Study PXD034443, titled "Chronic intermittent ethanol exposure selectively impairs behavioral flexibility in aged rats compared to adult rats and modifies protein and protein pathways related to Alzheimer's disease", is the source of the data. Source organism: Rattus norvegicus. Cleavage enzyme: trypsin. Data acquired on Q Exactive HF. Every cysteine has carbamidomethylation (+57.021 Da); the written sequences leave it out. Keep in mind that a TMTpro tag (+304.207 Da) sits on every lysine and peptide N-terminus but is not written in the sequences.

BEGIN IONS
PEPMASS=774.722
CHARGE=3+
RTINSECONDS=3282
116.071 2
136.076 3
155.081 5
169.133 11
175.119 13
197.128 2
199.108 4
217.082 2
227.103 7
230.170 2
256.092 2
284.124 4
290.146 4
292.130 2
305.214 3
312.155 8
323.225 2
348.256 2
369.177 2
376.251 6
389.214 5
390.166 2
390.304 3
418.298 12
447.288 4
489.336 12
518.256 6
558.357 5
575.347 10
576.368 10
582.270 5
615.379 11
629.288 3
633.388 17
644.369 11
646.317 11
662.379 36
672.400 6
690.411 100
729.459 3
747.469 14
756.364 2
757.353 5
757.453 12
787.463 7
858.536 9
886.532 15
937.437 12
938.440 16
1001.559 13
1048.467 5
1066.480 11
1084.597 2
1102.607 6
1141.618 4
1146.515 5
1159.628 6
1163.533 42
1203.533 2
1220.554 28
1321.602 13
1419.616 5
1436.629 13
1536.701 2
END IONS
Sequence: LASGGPVDTGPEYQQEVDR
How sure: 0.99
Mods: only the fixed ones | Formula: C93[13C]7H157N25[15N]2O36 | Cleavages seen: 17 of 18 | Protein: ATP synthase peripheral stalk subunit F6, mitochondrial (Atp5pf, P21571) | Organism: Rattus norvegicus | Precursor neutral mass: 2321.144 Da | Residues the ladder does not order: Y13-Q14
Peak identities:
y1	175.119
y2	290.146
y3	389.214
y4	518.256
y5	646.317
y7	937.437
y8	1066.480
y9	1163.533
y9(2+)	582.270
y10	1220.554
y11	1321.602
y12	1436.629
b1	418.298
b2	489.336
b3	576.368
b4	633.388
b5	690.411
b6	787.463
b7	886.532
b8	1001.559
b9	1102.607
b10	1159.628
y5-17	629.288
y6-18	756.364
y6-17	757.353
y8-18	1048.467
y9-17	1146.515
y10-17	1203.533
b3-18	558.357
b4-18	615.379
b5-18	672.400
b9-18	1084.597
b10-18	1141.618
a1	390.304
a7	858.536
internal GP	155.081
internal PV-28	169.133
internal PV	197.128
internal PE-28	199.108
internal DT	217.082
internal PE	227.103
internal GPE	284.124
internal YQ	292.130
internal PVD	312.155
internal GPVD	369.177
internal PEY	390.166
Y immonium	136.076
whole tag	305.214